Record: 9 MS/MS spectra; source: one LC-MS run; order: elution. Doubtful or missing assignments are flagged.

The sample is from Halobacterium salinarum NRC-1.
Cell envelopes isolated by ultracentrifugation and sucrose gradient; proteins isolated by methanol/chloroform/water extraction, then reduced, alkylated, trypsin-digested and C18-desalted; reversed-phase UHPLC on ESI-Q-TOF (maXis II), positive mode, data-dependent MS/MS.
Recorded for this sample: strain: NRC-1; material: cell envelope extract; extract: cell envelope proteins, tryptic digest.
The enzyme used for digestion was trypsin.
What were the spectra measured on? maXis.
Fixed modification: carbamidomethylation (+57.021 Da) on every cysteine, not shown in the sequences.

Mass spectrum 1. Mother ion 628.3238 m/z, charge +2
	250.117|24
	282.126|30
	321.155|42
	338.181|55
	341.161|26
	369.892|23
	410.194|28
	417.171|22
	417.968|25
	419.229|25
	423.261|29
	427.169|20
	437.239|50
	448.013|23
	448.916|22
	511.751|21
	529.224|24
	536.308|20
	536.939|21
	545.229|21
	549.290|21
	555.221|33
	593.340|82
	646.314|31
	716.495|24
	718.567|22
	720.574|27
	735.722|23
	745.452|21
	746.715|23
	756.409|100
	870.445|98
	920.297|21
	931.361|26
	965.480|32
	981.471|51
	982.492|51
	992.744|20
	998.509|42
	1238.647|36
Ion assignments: 756.409 [y6]; 870.445 [y7]; 593.340 [y5]; 338.181 [y2]; 981.471 [y8-NH3]; 321.155 [y2-NH3]; 998.509 [y8]; 419.229 [int YGVV]; 549.290 [y9++]
Interpretation: ASVQNYGVVYR
Match confidence: 99%
Modified residues: none | Elemental formula: C56H86N16O17 | Backbone bonds with an ion: 6 of 10 | Source protein: Proteinase IV homolog (edp, Q9HRN3) | Location: 237-247 | Observed mass: 1254.633 Da

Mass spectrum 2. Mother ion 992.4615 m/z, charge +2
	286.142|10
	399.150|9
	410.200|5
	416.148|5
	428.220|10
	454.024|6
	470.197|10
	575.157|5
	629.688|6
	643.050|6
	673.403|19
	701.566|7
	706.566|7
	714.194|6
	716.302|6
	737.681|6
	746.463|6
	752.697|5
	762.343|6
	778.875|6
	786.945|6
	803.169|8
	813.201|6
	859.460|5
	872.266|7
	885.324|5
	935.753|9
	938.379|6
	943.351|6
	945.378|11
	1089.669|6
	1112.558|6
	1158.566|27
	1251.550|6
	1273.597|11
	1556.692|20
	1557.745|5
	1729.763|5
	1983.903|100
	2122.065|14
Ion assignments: 1158.566 [y12]; 1556.692 [y16]; 673.403 [y7]; 1273.597 [y13]; 428.220 [b5]; 399.150 [int DPDA]; 778.875 [y16++]; 410.200 [b5-H2O]; 859.460 [y9]
Interpretation: AALGDPDADPSDADGAAVSLR
Match confidence: 90%
Modified residues: none | Elemental formula: C81H130N24O34 | Backbone bonds with an ion: 5 of 20 | Source protein: Oligosaccharyl transferase STT3 N-terminal domain-containing protein (VNG_0005H, Q9HT01) | Location: 73-93 | Observed mass: 1982.908 Da

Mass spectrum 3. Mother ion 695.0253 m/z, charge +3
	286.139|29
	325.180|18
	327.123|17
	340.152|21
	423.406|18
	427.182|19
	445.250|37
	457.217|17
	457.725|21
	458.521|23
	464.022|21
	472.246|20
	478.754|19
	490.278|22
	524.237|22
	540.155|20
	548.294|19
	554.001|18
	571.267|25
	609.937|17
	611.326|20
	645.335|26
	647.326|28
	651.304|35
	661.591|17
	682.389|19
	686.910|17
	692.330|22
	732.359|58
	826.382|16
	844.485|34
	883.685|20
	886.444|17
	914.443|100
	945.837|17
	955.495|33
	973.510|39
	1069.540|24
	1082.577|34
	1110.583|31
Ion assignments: 914.443 [b8]; 732.359 [y7]; 973.510 [y9]; 445.250 [y4]; 1082.577 [a10]; 955.495 [y9-H2O]; 1110.583 [b10]; 645.335 [y6]; 571.267 [b5]; 457.725 [b8++]
Interpretation: DQNGRPFVPVQLSAEAAQR
Match confidence: 90%
Modified residues: none | Elemental formula: C89H143N29O29 | Backbone bonds with an ion: 6 of 18 | Source protein: Protein-export membrane protein SecD (secD, Q9HNR0) | Location: 230-248 | Observed mass: 2082.054 Da

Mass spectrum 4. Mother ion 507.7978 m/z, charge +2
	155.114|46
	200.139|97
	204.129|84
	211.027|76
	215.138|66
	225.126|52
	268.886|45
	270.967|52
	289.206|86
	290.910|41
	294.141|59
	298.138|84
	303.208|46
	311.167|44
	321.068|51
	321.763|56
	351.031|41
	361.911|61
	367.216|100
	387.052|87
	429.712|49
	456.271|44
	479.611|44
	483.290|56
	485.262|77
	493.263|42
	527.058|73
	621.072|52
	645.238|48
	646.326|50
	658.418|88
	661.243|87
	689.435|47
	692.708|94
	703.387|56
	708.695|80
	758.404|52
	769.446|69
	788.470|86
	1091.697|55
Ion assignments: 200.139 [a2]; 658.418 [y6]; 769.446 [y7-H2O]
Interpretation: NLEISLGIR
Match confidence: 60%
Lower-ranked matches: something unlisted 40%
Observed mass: 1013.581 Da

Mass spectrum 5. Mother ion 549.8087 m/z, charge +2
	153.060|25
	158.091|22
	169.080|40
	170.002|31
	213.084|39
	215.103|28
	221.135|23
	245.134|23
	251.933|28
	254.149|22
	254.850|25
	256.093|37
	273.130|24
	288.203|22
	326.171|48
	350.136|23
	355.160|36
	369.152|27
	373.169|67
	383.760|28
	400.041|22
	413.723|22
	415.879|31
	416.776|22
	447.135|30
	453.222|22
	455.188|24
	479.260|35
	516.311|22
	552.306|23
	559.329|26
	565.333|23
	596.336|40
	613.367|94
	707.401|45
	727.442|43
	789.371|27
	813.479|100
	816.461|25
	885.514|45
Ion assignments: 813.479 [y7]; 613.367 [y5]; 373.169 [b4]; 326.171 [int IPD]; 596.336 [y5-NH3]; 355.160 [b4-H2O]; 215.103 [b2]; 288.203 [y2]; 516.311 [y4]; 158.091 [y1-NH3]
Interpretation: VDASIPDLLR
Match confidence: 99%
Modified residues: none | Elemental formula: C48H83N13O16 | Backbone bonds with an ion: 6 of 9 | Source protein: Prepilin/prearchaellin peptidase (pibD, A0A510NA43) | Location: 2-11 | Observed mass: 1097.603 Da

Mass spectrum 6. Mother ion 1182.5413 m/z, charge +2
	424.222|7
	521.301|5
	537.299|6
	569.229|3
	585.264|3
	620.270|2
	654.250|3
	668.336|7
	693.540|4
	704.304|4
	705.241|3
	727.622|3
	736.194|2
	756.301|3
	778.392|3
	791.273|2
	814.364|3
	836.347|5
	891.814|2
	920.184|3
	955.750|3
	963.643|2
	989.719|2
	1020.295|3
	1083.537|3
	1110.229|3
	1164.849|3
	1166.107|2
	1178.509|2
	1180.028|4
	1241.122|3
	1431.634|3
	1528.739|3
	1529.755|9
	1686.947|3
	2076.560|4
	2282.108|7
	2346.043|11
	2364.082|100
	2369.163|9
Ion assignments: 2364.082 [p]; 424.222 [y3]; 668.336 [y5]; 537.299 [y4]; 836.347 [b8]; 1528.739 [y13]; 1083.537 [y9]
Interpretation: TDGTLNSM[Oxidation]PFNSSNTIMLYNK
Match confidence: 90%
Modified residues: oxidation on M8 | Elemental formula: C100H158N26O36S2 | Backbone bonds with an ion: 5 of 20 | Source protein: ABC-type transport system periplasmic substrate-binding protein (Probable substrateglycerol-3-phosphate) (ugpB, Q9HHQ8) | Location: 152-172 | Observed mass: 2363.068 Da

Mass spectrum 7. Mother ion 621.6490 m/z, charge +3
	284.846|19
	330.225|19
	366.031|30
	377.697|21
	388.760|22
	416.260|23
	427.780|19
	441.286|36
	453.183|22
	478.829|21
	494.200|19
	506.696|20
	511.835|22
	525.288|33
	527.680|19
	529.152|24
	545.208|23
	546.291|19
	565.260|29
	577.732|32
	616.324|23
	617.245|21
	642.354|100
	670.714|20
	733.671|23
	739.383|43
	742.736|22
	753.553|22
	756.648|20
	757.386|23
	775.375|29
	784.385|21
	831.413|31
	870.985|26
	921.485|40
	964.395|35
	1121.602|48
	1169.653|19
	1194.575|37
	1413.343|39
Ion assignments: 642.354 [y6]; 739.383 [y7-NH3]; 831.413 [b8]; 416.260 [y4]
Interpretation: VGFLNDQGYINPEAVAR
Match confidence: 60%
Lower-ranked matches: something unlisted 40%
Observed mass: 1861.925 Da

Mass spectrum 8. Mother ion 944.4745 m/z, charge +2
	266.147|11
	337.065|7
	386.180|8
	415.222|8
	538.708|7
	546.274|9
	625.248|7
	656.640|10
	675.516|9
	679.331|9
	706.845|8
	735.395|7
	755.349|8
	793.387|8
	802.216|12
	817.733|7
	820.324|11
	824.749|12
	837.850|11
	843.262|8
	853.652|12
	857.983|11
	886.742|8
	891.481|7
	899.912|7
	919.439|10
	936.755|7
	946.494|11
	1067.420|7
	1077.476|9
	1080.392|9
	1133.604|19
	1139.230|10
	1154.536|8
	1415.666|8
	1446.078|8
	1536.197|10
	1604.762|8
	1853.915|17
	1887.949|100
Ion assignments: 1887.949 [p]; 1133.604 [y11]; 266.147 [b3-H2O]; 755.349 [b7]; 735.395 [y7]
Interpretation: SPVLNDEPVMAFASSVPK
Match confidence: 60%
Lower-ranked matches: something unlisted 40%
Observed mass: 1886.934 Da

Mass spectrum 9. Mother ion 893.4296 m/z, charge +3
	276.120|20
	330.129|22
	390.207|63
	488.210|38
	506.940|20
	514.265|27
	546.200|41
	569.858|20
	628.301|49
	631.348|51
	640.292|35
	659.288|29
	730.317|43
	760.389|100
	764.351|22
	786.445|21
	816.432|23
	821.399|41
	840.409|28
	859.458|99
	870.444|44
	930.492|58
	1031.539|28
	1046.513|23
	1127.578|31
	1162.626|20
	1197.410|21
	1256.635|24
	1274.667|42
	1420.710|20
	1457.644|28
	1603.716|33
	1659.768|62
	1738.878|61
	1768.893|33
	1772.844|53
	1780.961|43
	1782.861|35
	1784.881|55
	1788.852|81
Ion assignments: 760.389 [y6]; 859.458 [y7]; 390.207 [y3]; 930.492 [y8]; 631.348 [y5]; 730.317 [b7]; 821.399 [y22+++]; 546.200 [b5]; 1127.578 [y10-H2O]; 659.288 [b6]; 1031.539 [y9]; 330.129 [int AEE]; 1420.710 [y12]
Interpretation: ESAEEIAASLEQFQNTAVEQLQSR
Match confidence: 90%
Modified residues: none | Elemental formula: C112H180N32O44 | Backbone bonds with an ion: 11 of 23 | Source protein: Sensory rhodopsin I transducer (htr1, P0DMI3) | Location: 481-504 | Observed mass: 2677.267 Da